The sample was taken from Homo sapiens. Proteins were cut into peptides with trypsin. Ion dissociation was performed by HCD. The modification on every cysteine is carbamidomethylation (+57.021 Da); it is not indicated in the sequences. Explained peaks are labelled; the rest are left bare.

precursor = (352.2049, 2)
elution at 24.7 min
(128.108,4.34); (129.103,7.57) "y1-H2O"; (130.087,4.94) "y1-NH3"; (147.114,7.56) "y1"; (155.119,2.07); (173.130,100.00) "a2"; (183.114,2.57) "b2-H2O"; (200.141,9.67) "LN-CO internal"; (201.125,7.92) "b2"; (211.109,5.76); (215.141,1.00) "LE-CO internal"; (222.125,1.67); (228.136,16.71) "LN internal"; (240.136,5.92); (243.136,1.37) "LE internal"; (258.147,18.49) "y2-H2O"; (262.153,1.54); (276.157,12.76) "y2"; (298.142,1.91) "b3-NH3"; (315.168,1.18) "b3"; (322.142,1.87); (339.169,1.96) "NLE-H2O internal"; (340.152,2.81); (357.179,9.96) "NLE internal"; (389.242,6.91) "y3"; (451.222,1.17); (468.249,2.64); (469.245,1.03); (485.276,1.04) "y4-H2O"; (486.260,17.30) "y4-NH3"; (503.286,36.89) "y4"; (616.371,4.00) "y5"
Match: SLNLEK (99%)
PTMs: none
Elemental formula: C30H54N8O11
Calculated mass: 702.3912 Da
Matched intensity: 90%
Cleavages seen: 5 of 5
Order not shown by the fragments: none